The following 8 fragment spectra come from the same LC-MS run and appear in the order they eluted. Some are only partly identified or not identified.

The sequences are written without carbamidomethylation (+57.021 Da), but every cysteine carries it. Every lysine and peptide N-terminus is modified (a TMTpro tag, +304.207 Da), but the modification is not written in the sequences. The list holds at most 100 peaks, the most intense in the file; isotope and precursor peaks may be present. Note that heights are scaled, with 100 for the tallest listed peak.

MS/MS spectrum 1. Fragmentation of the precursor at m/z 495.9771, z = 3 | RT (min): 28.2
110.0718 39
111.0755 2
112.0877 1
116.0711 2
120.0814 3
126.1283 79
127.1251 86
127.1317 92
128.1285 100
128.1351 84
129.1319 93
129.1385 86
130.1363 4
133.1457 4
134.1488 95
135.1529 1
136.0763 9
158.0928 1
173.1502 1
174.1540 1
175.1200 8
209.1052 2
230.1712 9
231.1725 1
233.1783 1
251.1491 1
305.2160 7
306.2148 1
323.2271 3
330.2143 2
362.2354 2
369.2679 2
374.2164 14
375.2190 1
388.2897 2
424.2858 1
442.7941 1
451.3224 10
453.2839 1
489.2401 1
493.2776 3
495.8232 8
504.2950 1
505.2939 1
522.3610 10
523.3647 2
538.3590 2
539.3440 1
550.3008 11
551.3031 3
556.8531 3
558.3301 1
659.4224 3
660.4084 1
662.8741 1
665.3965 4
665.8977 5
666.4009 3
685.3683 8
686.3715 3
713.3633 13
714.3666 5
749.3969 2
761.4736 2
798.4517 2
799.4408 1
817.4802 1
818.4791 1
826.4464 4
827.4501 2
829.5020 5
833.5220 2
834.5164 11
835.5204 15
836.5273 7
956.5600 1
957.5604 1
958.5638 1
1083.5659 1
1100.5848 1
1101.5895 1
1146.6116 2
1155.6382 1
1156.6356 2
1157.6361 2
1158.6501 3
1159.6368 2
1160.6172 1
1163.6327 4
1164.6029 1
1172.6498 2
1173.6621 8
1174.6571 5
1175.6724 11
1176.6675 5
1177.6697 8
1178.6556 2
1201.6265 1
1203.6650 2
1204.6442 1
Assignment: KFLDAQR (0.90)
Cleavages seen: 5 of 6
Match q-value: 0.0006
Stretches of unproven order: A5-Q6
Peak assignments:
112.09,immonium R-NH3
120.08,immonium F
126.13,reporter ion
127.13,reporter ion
127.13,reporter ion
128.13,reporter ion
128.14,reporter ion
129.13,reporter ion
129.14,reporter ion
130.14,reporter ion
133.15,reporter ion
134.15,reporter ion
135.15,reporter ion
158.09,y1-NH3
175.12,y1
305.22,whole tag
369.27,b1++
374.22,y3
375.22,y3 13C
442.79,b2++
489.24,y4
556.85,b4++
749.40,y6

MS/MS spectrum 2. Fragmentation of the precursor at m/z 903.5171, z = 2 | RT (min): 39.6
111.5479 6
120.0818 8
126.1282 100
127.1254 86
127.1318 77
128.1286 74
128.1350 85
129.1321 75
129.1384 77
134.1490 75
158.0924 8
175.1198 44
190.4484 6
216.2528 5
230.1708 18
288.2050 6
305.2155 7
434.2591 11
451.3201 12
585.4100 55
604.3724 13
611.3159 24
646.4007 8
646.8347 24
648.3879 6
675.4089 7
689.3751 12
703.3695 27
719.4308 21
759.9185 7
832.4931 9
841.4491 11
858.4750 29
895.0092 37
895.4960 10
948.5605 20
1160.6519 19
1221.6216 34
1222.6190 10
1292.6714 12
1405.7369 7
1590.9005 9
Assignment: GQRPDFTDAIILR (0.99)
Cleavages seen: 7 of 12
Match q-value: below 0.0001
Stretches of unproven order: G1-R3, P4-D5, F6-D8
Peak assignments:
120.08,immonium F
126.13,reporter ion
127.13,reporter ion
127.13,reporter ion
128.13,reporter ion
128.14,reporter ion
129.13,reporter ion
129.14,reporter ion
134.15,reporter ion
158.09,y1-NH3
175.12,y1
288.21,y2
305.22,whole tag
585.41,y5
611.32,b8++
646.40,b3
646.83,b9++
703.37,b10++
759.92,b11++
841.45,b5-NH3
858.48,b5
895.01,precursor-NH3++
948.56,y8
1160.65,y10
1221.62,b8
1222.62,b8 13C
1292.67,b9
1405.74,b10

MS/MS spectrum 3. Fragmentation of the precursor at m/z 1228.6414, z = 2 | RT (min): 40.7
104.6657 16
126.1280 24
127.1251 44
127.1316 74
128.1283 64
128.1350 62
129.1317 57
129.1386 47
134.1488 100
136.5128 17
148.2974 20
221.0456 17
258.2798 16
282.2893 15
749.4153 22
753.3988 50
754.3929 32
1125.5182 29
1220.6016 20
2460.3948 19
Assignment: TSQQLQLIDEQDSYIQSR (0.60)
Peak assignments:
126.13,reporter ion
127.13,reporter ion
127.13,reporter ion
128.13,reporter ion
128.14,reporter ion
129.13,reporter ion
129.14,reporter ion
134.15,reporter ion
749.42,b4
753.40,y6
1125.52,y9

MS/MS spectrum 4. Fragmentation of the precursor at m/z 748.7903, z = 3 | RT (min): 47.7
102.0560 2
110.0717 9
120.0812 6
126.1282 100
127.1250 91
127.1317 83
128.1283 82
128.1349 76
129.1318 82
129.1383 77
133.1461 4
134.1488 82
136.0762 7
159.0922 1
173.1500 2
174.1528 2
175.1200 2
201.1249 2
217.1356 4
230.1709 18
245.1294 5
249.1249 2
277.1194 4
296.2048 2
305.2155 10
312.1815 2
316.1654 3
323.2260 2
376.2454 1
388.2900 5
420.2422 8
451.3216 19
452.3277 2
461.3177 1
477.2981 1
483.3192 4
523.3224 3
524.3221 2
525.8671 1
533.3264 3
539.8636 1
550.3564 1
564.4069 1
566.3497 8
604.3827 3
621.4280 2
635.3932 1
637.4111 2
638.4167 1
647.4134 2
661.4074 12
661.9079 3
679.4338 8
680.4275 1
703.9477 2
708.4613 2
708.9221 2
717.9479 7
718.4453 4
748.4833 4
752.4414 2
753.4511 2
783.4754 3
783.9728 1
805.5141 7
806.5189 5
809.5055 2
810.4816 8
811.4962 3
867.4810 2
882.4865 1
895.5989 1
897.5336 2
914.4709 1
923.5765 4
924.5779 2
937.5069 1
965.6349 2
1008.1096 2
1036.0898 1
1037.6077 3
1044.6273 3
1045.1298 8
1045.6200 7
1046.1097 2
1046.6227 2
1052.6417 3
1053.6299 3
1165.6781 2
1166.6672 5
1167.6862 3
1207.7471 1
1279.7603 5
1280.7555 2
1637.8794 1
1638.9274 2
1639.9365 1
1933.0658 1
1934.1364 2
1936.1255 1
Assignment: DIKLENLMLDK (0.50); else DLKLENLMLDK (0.50)
The I/L forms fit the peaks equally well.
Peak assignments for the leading candidate:
102.06,immonium E
126.13,reporter ion
127.13,reporter ion
127.13,reporter ion
128.13,reporter ion
128.13,reporter ion
129.13,reporter ion
129.14,reporter ion
133.15,reporter ion
134.15,reporter ion
305.22,whole tag
420.24,b1
451.32,y1
452.33,y1 13C
483.32,b3++
533.33,b2
539.86,b4++
566.35,y2
604.38,b5++
661.41,b6++
661.91,b6++ 13C
679.43,y3
717.95,b7++
718.45,b7++ 13C
783.48,b8++
783.97,b8++ 13C
810.48,y4
897.53,b10++
923.58,y5
924.58,y5 13C
965.63,b3
1037.61,y6
1166.67,y7
1207.75,b5

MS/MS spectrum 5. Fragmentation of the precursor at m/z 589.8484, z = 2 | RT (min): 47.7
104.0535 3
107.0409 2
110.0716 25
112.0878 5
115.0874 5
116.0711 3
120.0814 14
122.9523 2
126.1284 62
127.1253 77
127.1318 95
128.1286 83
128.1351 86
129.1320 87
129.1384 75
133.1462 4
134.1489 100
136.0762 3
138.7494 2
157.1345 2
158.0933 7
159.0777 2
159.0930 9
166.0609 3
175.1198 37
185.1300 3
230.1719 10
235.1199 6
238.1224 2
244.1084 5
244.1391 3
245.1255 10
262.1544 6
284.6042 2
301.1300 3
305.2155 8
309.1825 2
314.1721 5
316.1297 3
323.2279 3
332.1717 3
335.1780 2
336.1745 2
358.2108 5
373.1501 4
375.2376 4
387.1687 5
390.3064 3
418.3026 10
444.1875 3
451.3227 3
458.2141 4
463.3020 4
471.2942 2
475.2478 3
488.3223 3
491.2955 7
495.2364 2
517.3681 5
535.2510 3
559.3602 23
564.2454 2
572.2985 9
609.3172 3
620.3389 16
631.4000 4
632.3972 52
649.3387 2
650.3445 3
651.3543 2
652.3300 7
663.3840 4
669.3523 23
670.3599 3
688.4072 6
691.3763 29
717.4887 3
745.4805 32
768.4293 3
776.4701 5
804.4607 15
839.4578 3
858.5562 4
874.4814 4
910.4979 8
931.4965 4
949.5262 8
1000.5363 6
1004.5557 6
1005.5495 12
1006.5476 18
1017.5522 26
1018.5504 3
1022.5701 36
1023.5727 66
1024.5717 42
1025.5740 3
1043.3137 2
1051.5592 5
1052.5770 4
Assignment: WEALLSR (0.99)
Cleavages seen: 6 of 6
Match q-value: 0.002
Stretches of unproven order: none
Peak assignments:
112.09,immonium R-NH3
126.13,reporter ion
127.13,reporter ion
127.13,reporter ion
128.13,reporter ion
128.14,reporter ion
129.13,reporter ion
129.14,reporter ion
133.15,reporter ion
134.15,reporter ion
158.09,y1-NH3
159.09,immonium W
175.12,y1
244.14,y2-H2O
245.13,y2-NH3
262.15,y2
305.22,whole tag
314.17,internal EAL
358.21,y3-NH3
375.24,y3
463.30,a1
471.29,y4-NH3
488.32,y4
491.30,b1
559.36,y5
620.34,b2
663.38,a3
688.41,y6
691.38,b3
776.47,a4
804.46,b4
Another precursor seems to contribute: LVDIIAAVPPHYR [z=3] - b2 517.37, y4 572.30, b3 632.40, y5 669.35, b4 745.48, y7 839.46, y8 910.50, y9 1023.57

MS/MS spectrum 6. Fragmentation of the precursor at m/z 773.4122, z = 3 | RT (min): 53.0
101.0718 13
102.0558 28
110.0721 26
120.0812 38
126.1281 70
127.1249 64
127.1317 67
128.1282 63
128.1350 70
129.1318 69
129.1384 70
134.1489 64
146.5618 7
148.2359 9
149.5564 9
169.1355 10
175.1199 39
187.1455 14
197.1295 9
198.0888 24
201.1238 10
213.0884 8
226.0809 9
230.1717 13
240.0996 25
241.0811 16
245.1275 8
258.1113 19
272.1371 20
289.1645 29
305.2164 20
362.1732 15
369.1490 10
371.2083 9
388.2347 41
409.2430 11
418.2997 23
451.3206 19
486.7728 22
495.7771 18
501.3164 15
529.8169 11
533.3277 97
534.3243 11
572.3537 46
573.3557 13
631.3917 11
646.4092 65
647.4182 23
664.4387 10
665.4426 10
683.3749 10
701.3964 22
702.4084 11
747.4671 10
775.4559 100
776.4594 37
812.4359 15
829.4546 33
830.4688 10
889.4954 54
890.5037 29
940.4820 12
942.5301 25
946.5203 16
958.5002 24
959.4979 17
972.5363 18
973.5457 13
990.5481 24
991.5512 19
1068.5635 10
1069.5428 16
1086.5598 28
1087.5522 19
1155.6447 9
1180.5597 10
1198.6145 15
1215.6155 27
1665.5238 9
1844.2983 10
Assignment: IDLENTLEQEQEALVNR (0.99)
Cleavages seen: 15 of 16
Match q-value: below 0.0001
Stretches of unproven order: L7-E8
Peak assignments:
101.07,immonium Q
102.06,immonium E
126.13,reporter ion
127.12,reporter ion
127.13,reporter ion
128.13,reporter ion
128.14,reporter ion
129.13,reporter ion
129.14,reporter ion
134.15,reporter ion
175.12,y1
240.10,internal EQ-H2O
258.11,internal EQ
272.14,y2-NH3
289.16,y2
305.22,whole tag
371.21,y3-NH3
388.23,y3
418.30,b1
501.32,y4
533.33,b2
572.35,y5
573.36,y5 13C
646.41,b3
647.42,b3 13C
701.40,y6
775.46,b4
776.46,b4 13C
812.44,y7-NH3
829.45,y7
889.50,b5
890.50,b5 13C
940.48,y8-H2O
958.50,y8
959.50,y8 13C
972.54,b6-H2O
973.55,b6-H2O 13C
990.55,b6
991.55,b6 13C
1086.56,y9

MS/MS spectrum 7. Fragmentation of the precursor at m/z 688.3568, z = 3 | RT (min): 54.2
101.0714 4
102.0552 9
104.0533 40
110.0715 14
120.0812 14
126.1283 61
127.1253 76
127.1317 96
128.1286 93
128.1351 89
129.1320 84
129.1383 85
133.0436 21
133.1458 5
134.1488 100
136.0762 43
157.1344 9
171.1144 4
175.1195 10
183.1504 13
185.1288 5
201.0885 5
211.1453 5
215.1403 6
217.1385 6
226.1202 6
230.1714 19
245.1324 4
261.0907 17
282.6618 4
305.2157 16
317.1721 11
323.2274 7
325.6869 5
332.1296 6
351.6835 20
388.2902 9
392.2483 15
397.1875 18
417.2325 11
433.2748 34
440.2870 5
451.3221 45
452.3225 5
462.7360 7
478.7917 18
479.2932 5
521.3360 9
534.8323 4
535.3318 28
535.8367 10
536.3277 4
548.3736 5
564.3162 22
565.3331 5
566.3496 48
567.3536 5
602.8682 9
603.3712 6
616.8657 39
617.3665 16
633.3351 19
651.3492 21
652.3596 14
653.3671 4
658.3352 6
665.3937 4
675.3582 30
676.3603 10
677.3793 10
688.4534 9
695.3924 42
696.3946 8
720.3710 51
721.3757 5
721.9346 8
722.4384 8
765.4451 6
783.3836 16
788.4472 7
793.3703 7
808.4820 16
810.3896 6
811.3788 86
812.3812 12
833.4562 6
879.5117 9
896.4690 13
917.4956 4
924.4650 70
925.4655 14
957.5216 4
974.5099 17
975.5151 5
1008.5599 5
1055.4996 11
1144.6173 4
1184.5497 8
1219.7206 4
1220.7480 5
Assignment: QMSCLMEALEDK (0.99)
Cleavages seen: 11 of 11
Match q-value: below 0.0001
Stretches of unproven order: none
Peak assignments:
101.07,immonium Q
102.06,immonium E
104.05,immonium M
126.13,reporter ion
127.13,reporter ion
127.13,reporter ion
128.13,reporter ion
128.14,reporter ion
129.13,reporter ion
129.14,reporter ion
133.04,immonium C(cam)
133.15,reporter ion
134.15,reporter ion
157.13,internal AL-CO
185.13,internal AL
201.09,internal EA
217.14,internal LM-CO
245.13,internal LM
261.09,internal ME
305.22,whole tag
332.13,internal MEA
433.27,b1
451.32,y1
452.32,y1 13C
564.32,b2
566.35,y2
567.35,y2 13C
633.34,b3-H2O
651.35,b3
677.38,y3-H2O
695.39,y3
696.39,y3 13C
783.38,a4
793.37,b4-H2O
808.48,y4
811.38,b4
812.38,b4 13C
879.51,y5
896.47,a5
924.47,b5
925.47,b5 13C
1008.56,y6
1055.50,b6
1184.55,b7

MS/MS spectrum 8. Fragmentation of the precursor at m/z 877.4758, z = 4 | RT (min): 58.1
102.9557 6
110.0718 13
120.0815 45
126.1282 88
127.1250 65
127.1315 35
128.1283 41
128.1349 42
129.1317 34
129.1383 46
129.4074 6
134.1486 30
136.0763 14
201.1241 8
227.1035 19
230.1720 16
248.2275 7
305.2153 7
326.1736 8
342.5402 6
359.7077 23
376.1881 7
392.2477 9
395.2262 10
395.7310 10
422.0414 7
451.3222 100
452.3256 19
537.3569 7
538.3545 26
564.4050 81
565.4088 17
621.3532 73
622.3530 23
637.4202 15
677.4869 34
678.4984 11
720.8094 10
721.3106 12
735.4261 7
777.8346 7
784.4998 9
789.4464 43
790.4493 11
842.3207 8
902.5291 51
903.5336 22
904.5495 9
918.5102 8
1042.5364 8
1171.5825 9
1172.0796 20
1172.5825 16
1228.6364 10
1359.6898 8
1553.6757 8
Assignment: STQPALPEVSSVHSQQMDDLFDILIK (0.90)
Cleavages seen: 8 of 25
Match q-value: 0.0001
Stretches of unproven order: T2-Q3, P4-A5, P7-D19, L20-I23
Peak assignments:
110.07,immonium H
120.08,immonium F
126.13,reporter ion
127.13,reporter ion
127.13,reporter ion
128.13,reporter ion
128.13,reporter ion
129.13,reporter ion
129.14,reporter ion
134.15,reporter ion
227.10,internal PE
305.22,whole tag
326.17,internal PEV
376.19,internal DLF
392.25,b1
451.32,y1
452.33,y1 13C
564.41,y2
565.41,y2 13C
621.35,b3
622.35,b3 13C
677.49,y3
789.45,b5
790.45,b5 13C
902.53,b6
903.53,b6 13C
1171.58,b19++
1172.08,b19++ 13C
1172.58,b19++ 13C2

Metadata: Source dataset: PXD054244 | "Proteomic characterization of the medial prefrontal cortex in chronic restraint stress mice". Sample species: Mus musculus. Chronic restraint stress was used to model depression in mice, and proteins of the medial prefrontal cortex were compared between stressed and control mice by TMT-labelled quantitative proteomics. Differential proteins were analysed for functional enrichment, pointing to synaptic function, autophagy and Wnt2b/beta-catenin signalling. The sample: material: medial prefrontal cortex. Enzyme used for proteolysis: trypsin. Data acquired on Orbitrap Fusion Lumos.